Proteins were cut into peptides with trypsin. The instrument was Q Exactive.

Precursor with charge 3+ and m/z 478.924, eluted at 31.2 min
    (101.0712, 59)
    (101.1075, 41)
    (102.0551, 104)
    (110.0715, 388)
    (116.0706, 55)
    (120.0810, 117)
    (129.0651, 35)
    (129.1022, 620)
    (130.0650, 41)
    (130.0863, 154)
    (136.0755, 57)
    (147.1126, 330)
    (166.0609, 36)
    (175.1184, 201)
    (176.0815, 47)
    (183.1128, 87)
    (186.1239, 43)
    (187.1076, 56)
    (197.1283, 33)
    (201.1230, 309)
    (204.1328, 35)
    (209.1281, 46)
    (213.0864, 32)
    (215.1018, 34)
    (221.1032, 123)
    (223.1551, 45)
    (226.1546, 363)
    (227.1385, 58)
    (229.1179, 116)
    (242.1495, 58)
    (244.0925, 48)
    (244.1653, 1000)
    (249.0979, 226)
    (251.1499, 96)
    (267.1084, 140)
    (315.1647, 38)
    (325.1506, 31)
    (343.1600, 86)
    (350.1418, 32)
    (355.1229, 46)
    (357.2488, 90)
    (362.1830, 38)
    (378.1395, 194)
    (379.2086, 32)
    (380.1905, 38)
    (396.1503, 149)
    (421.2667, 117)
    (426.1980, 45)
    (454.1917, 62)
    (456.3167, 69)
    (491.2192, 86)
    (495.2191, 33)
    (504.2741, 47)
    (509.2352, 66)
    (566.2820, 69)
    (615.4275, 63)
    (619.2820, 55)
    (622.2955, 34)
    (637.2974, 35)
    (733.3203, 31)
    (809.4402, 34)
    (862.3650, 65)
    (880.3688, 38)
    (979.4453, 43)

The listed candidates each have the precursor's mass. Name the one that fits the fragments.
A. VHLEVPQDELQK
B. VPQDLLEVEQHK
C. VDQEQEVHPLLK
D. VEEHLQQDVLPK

Answer: D, VEEHLQQDVLPK. Matching the b and y ions to the spectrum gives 1 for A, 2 for B, 3 for C and 7 for D.

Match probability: 99%
Labelled peaks:
147.1126: y1
244.1653: y2
357.2488: y3
456.3167: y4
229.1179: b2
495.2191: b4
979.4453: b8
129.1022: y1-H2O
130.0863: y1-NH3
226.1546: y2-H2O
227.1385: y2-NH3
201.1230: a2
343.1600: internal QDV
362.1830: internal EHL-H2O
378.1395: internal EEH-H2O
379.2086: internal HLQ
380.1905: internal EHL
396.1503: internal EEH
509.2352: internal EEHL
101.0712: Q immonium
101.1075: K immonium
102.0551: E immonium
110.0715: H immonium